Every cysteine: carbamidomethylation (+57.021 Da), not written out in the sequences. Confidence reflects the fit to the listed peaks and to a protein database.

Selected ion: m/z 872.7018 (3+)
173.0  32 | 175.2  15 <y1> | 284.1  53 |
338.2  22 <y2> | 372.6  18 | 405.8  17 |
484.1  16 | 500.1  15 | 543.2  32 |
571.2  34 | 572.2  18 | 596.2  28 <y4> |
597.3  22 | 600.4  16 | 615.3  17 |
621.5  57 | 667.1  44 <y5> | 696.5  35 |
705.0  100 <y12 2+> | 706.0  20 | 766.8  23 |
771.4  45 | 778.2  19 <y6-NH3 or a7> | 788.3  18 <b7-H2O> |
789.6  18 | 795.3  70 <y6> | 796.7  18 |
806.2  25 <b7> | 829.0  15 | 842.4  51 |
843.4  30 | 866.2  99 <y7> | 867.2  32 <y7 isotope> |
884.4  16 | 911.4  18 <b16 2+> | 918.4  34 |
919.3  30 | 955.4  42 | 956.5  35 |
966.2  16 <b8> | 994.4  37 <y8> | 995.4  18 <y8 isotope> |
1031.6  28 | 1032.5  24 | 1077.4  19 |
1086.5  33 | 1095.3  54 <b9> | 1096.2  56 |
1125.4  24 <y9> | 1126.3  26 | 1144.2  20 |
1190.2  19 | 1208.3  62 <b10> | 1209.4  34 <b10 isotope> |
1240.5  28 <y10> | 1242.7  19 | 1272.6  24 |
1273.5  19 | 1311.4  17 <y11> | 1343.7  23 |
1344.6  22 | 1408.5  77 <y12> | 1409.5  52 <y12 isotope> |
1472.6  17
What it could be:
#1 LGTEM[Oxidation]EECEIPADMQAQAEEYR (confidence 99%)
Modified residues: oxidation on M5
Formula: C106H166N28O43S3
Mass error: +0.4 ppm
Share of listed intensity explained: 45%
Bond coverage: 14 of 21
Protein: Elongation factor G (fusA, D6GR12)
Precursor neutral mass: 2615.084 Da

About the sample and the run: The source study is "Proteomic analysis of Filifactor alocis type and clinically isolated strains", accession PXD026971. Sampled organism(s): Filifactor alocis. Sample conditions: material: cells; medium: fastidious anaerobe agar; time: 3 days; extract: tryptic digest (PreOmics iST). Peptides were generated by digestion with trypsin. Instrument and fragmentation method: Orbitrap Fusion, HCD. Fragment m/z values are accurate only to about 0.5.